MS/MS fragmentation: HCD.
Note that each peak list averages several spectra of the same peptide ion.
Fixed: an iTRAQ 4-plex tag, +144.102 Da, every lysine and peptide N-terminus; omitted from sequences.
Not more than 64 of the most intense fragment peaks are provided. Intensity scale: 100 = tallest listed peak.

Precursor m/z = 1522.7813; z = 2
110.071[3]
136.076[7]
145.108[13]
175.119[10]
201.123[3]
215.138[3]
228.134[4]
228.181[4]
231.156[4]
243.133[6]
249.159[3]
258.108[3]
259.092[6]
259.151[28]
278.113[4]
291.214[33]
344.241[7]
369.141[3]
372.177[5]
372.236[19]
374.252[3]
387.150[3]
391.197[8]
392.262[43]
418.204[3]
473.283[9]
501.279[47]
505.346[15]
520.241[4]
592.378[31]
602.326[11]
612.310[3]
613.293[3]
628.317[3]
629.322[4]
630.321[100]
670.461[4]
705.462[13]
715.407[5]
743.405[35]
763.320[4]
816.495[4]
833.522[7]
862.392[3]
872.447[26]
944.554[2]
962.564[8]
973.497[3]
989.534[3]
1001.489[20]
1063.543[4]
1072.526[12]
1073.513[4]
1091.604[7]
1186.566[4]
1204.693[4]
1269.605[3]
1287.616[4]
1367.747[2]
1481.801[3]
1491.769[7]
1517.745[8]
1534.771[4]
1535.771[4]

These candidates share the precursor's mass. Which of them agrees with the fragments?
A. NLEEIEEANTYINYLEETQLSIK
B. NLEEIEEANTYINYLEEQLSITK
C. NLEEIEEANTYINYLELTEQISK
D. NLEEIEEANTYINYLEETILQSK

Candidate B: NLEEIEEANTYINYLEEQLSITK. Tally of matched b and y ions: 17 for A, 21 for B, 16 for C and 17 for D.

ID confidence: 0.99
Peak annotations: [(136.076, "immonium Y"), (145.108, "cleaved tag"), (201.123, "int. LS"), (215.138, "int. IT"), (228.134, "int. IN"), (231.156, "a1+"), (243.133, "int. LE"), (258.108, "int. EQ"), (259.092, "int. EE"), (259.151, "b1+"), (278.113, "int. NY"), (291.214, "y1+"), (344.241, "a2+"), (369.141, "int. EEQ-H2O"), (372.177, "int. LEE"), (372.236, "b2+"), (374.252, "y2-H2O+"), (387.150, "int. EEQ"), (391.197, "int. YIN"), (392.262, "y2+"), (473.283, "a3+"), (501.279, "b3+"), (505.346, "y3+"), (520.241, "int. NYLE"), (592.378, "y4+"), (602.326, "a4+"), (612.310, "b4-H2O+"), (613.293, "b4-NH3+"), (630.321, "b4+"), (705.462, "y5+"), (715.407, "a5+"), (743.405, "b5+"), (816.495, "y6-NH3+"), (833.522, "y6+"), (872.447, "b6+"), (944.554, "y7-H2O+"), (962.564, "y7+"), (973.497, "a7+"), (1001.489, "b7+"), (1072.526, "b8+"), (1073.513, "b8+ isotope"), (1091.604, "y8+"), (1186.566, "b9+"), (1204.693, "y9+"), (1269.605, "b10-H2O+"), (1287.616, "b10+"), (1367.747, "y10+"), (1481.801, "y11+")]